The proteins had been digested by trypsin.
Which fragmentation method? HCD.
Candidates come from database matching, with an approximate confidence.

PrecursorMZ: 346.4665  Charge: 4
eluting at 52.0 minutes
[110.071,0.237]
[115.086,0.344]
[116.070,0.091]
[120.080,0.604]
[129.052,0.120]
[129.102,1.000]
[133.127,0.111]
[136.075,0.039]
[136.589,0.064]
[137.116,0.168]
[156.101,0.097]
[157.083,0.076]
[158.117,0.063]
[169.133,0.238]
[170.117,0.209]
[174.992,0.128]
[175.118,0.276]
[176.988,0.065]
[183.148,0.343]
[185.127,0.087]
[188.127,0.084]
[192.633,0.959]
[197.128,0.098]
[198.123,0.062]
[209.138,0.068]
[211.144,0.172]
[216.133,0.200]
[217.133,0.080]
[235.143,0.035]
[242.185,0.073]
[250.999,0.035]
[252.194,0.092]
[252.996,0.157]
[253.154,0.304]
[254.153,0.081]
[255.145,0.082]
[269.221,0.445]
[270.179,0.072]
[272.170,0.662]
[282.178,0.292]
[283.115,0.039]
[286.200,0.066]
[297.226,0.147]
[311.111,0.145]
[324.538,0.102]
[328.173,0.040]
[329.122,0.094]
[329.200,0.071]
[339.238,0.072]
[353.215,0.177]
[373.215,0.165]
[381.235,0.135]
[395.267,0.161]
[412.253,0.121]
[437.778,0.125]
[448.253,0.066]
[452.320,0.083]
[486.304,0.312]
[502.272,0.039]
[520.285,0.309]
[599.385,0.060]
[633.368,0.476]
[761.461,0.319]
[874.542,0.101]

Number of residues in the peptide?
Peptide length = 12 residues.

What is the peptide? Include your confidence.
SKPVPLKLFTPR
How sure: confident, 99%

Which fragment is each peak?
- immonium F, 120.08
- y2++, 136.59
- y1+, 175.12
- b2-H2O+, 198.12
- b2+, 216.13
- y2-NH3+, 255.15
- y2+, 272.17
- y8+++, 324.54
- internal-PLK, 339.24
- y3+, 373.22
- y6++, 381.24
- b4+, 412.25
- y7++, 437.78
- internal-PLKL, 452.32
- y8++, 486.30
- y4-H2O+, 502.27
- y4+, 520.29
- internal-PLKLF, 599.39
- y5+, 633.37
- y6+, 761.46
- y7+, 874.54